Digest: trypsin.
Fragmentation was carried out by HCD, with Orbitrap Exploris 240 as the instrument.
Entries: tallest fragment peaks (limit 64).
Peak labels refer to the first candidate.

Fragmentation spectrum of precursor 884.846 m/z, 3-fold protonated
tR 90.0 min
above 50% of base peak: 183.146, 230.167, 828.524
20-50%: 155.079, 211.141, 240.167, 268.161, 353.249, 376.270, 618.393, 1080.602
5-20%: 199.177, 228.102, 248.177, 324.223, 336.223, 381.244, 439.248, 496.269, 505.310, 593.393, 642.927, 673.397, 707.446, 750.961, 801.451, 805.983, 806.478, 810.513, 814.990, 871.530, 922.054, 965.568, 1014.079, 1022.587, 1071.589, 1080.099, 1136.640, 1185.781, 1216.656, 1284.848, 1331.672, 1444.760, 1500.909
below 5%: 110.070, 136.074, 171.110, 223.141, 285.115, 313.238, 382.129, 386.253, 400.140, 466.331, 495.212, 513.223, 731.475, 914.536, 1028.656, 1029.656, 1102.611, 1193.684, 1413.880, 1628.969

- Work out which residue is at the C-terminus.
  Lysine [K].

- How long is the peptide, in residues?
  Length: 20 residues.

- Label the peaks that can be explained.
  376.270: y1 +K[TMT6plex]
505.310: y2 +E
618.393: y3 +L
731.475: y4 +I
828.524: y5 +P
1185.781: y6 +K[TMT6plex]
593.393: y6^2
1284.848: y7 +V
642.927: y7^2
1413.880: y8 +E
707.446: y8^2
1500.909: y9 +S
750.961: y9^2
1628.969: y10 +Q
814.990: y10^2
871.530: y11^2 +L
922.054: y12^2 +T
965.568: y13^2 +S
1022.587: y14^2 +N
1080.099: y15^2 +D
1136.640: y16^2 +L
171.110: b2 +IG
268.161: b3 +P
381.244: b4 +I
810.513: y5-H2O
805.983: y10-H2O^2
806.478: y10-NH3^2
1014.079: y14-NH3^2
1071.589: y15-NH3^2
240.167: a3
353.249: a4
155.079: int(GP)
183.146: int(PI-CO)
211.141: int(PI)
324.223: int(PIL)
439.248: int(PILD)
673.397: int(SEVK[TMT6plex])
230.167: cleaved tag
1080.602: y15^2 13C

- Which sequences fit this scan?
  #1 IGPILDNSTLQSEVK[TMT6plex]PILEK[TMT6plex] (very strong)

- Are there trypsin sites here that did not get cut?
  The peptide contains none.

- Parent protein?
  Serine/threonine-protein phosphatase 2A 65 kDa regulatory subunit A alpha isoform (Ppp2r1a, Q76MZ3), residues 547 to 566.

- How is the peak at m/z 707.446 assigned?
  The signal at m/z 707.446 corresponds to y8^2, namely the last 8 residues (EVKPILEK), charge 2+.

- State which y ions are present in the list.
  y1, y2, y3, y4, y5, y6, y7, y8, y9, y10, y11, y12, y13, y14, y15 and y16.